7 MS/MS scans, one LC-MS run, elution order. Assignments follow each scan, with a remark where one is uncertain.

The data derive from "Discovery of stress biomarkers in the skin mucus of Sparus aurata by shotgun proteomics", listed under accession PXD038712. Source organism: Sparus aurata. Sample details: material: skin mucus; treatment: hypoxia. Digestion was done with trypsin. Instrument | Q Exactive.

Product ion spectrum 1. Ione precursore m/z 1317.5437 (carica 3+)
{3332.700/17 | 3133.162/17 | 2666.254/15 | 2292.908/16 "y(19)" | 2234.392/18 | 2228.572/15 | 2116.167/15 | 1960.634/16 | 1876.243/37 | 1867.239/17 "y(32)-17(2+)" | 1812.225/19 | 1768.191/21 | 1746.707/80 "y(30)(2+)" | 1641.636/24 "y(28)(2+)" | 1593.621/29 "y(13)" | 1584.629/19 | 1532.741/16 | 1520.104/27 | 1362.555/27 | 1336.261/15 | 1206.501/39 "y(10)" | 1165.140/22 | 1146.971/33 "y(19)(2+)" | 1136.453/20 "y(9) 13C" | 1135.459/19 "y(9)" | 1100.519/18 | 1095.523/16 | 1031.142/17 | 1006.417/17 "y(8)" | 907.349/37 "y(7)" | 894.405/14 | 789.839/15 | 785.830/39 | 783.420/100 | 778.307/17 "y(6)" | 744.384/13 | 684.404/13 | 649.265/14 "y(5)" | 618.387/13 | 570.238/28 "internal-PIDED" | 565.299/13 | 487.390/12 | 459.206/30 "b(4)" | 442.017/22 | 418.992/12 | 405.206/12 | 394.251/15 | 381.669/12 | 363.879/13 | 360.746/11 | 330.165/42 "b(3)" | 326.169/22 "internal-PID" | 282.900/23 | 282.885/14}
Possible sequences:
1. TVEEPIDEDAEATEEPEKETDEEEAEVEEEEEDK (90%)
Error: -1.0 ppm
Order not fixed by the main ion series: T1-E3, P5-I6, D7-E15, P16-D21, E30-K34

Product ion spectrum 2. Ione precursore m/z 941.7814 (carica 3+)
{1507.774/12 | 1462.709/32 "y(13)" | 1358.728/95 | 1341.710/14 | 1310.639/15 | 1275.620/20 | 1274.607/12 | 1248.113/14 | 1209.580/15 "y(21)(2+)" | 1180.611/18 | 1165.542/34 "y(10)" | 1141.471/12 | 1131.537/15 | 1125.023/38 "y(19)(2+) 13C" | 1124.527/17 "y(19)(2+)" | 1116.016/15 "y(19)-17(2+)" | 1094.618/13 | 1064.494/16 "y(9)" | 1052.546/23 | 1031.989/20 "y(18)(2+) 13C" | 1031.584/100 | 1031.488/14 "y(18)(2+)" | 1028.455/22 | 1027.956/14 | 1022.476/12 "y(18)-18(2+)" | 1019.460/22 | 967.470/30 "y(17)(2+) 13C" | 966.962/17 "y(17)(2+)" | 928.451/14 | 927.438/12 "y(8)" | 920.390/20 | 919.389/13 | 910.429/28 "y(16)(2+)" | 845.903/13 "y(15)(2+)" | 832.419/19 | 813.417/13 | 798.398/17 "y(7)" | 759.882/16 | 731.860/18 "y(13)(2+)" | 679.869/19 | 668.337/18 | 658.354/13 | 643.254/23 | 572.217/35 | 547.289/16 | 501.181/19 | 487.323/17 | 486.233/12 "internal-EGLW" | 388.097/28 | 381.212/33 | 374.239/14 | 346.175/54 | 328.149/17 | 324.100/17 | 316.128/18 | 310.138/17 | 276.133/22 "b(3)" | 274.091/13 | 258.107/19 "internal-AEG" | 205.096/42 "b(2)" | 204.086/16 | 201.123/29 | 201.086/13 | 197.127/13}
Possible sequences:
1. GFAEGLWEIENNPTVTHEGYESSKK picked at isotope +1 (99%)
Order not fixed by the main ion series: G1-F2, G5-L6, P13-V15, G19-K25

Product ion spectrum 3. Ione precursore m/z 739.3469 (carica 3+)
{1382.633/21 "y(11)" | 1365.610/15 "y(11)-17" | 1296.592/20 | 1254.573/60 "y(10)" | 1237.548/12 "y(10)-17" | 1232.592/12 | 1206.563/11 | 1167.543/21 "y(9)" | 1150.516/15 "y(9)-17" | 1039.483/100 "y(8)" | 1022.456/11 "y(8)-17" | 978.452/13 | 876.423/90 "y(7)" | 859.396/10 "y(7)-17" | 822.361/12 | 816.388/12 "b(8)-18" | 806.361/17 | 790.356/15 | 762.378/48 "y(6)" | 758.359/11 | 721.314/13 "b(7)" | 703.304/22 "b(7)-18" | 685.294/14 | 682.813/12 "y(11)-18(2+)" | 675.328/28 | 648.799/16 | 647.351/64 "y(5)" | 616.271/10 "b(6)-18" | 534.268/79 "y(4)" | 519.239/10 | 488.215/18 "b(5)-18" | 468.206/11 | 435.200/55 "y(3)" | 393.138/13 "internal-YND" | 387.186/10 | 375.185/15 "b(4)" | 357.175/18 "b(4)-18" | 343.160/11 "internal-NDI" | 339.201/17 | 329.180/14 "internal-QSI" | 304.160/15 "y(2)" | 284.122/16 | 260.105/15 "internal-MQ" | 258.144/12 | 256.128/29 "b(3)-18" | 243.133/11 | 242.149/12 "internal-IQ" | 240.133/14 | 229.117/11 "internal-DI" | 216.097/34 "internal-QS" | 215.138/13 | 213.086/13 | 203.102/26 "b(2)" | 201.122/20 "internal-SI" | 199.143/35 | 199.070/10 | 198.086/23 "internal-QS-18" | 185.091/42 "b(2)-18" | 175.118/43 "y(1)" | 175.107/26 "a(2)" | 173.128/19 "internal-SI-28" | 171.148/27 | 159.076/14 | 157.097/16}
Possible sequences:
1. TTATMQSIQSQYNDIVMER (75%)
2. something unlisted (25%)

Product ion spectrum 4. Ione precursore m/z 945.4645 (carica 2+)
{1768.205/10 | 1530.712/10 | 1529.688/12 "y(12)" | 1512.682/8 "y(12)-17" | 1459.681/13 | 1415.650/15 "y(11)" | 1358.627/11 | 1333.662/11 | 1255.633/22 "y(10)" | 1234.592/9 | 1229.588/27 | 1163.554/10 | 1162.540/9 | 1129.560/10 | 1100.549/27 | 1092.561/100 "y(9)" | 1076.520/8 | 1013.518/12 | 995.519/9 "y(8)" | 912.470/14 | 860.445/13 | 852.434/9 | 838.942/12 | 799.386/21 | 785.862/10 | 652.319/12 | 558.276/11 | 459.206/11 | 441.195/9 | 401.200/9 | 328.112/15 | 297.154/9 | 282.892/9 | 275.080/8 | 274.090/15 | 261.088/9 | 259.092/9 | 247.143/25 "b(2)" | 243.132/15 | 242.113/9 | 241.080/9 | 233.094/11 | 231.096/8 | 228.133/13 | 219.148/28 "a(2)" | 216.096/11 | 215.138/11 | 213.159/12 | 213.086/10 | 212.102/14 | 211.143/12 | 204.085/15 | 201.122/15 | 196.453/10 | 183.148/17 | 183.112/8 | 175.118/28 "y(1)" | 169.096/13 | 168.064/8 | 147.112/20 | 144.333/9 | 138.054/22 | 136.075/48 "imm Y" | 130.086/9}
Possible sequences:
1. FVLNC[+57.0215]YPYSTNELLR picked at isotope +1 (98%)
Order not fixed by the main ion series: F1-V2, Y8-L14

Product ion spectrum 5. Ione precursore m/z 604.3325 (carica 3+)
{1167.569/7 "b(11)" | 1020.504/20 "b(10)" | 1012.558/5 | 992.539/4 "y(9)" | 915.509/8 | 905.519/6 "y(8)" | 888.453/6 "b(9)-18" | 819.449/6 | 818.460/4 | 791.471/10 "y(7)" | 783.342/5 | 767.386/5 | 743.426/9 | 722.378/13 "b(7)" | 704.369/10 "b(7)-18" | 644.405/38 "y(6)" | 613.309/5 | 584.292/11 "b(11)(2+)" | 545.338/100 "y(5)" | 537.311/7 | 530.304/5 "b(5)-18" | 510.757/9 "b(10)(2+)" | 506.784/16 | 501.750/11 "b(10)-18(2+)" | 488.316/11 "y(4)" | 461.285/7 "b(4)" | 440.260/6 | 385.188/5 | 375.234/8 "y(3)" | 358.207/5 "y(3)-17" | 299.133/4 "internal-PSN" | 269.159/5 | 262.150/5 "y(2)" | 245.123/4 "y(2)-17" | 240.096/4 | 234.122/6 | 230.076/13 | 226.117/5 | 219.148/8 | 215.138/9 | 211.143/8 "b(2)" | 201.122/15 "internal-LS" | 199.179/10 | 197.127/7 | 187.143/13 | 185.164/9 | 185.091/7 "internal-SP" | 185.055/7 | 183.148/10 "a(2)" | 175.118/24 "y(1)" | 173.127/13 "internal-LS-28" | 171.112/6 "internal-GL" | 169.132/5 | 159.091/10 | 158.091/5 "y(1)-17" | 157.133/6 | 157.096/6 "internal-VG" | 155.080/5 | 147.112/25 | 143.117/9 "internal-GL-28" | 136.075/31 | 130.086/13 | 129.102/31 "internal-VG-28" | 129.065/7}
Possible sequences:
1. PLLHSSSPSNFVGLLSR (99%)
Error: +1.1 ppm
Order not fixed by the main ion series: P1-L2, L3-H4

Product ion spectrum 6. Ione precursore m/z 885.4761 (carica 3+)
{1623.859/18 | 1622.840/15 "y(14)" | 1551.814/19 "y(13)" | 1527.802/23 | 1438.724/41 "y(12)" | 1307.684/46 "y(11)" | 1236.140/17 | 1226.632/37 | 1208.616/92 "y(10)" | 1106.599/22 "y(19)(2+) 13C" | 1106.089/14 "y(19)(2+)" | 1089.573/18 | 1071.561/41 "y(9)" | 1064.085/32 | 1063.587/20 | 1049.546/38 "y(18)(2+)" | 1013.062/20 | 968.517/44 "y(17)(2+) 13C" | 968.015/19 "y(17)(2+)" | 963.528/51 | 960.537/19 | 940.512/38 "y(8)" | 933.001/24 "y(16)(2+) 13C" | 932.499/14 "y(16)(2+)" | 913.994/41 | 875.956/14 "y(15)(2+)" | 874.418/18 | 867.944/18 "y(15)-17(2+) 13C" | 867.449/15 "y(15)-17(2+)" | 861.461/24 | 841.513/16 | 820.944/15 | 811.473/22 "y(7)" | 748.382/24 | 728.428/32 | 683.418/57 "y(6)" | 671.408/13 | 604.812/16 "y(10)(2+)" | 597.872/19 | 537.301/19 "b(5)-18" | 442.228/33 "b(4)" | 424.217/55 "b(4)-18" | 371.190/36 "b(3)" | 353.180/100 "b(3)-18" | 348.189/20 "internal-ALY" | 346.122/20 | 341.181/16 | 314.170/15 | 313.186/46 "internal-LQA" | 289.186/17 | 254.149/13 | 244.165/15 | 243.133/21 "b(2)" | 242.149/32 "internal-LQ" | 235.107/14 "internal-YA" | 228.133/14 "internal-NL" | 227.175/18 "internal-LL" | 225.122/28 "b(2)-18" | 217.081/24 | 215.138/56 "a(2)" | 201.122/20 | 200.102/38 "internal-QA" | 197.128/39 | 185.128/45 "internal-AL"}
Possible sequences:
1. ELQALYALQALMVHMEQPANLLR picked at isotope +2 (99%)
Order not fixed by the main ion series: E1-L2, P18-R23

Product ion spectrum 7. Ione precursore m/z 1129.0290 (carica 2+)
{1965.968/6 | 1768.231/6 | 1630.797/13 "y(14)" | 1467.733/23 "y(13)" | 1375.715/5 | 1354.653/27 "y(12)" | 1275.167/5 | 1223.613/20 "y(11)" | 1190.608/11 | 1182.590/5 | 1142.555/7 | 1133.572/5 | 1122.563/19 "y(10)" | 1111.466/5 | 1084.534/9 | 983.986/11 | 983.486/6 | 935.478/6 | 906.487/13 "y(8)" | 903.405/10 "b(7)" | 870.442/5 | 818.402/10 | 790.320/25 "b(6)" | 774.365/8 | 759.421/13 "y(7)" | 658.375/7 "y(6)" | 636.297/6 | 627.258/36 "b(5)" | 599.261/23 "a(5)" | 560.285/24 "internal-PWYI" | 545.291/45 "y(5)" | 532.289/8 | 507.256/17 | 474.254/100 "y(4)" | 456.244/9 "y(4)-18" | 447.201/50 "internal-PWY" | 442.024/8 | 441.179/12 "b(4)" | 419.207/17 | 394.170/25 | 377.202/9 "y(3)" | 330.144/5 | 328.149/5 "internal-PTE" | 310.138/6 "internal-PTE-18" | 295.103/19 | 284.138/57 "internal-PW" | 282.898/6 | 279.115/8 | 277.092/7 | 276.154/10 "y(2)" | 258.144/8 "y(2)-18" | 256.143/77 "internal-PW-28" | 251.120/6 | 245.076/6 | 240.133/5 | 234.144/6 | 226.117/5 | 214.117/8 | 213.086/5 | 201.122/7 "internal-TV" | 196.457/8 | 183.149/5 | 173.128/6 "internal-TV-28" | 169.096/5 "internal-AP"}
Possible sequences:
1. C[+39.9949]TVPWYIMTSEFTLAPTEK (70%)
2. something unlisted (30%)